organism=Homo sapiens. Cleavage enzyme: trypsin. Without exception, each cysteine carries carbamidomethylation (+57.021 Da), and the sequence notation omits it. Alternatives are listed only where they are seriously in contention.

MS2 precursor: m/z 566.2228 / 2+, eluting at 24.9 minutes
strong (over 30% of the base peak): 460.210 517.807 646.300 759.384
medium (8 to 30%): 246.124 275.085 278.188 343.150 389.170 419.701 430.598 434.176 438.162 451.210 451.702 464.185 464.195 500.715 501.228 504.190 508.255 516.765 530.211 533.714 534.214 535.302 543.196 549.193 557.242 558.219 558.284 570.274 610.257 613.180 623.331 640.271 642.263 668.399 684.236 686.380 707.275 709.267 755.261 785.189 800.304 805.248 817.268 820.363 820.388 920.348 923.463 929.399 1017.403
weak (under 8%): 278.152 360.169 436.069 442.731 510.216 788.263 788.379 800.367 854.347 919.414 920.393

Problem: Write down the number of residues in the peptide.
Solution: It contains 8 residues.

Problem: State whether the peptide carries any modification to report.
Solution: Yes - phosphorylation on S5.

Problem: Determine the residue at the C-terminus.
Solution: Arginine, R.

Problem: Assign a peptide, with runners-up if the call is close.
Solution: NCLLS(+79.97)CER
P(correct): 99%

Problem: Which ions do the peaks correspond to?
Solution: y3 at 464.195; y7 at 1017.403; b2 at 275.085; y4-18 at 613.180; y5-98 at 646.300; y6-98 at 759.384; y7-98 at 919.414; y7-98^2+ at 460.210; b5-98 at 570.274; a3 at 360.169

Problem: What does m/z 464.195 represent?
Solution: Identity of m/z 464.195: y3 - the last 3 residues (CER), charge 1+.

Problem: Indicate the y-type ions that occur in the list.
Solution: y3 and y7.

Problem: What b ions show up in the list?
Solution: b2.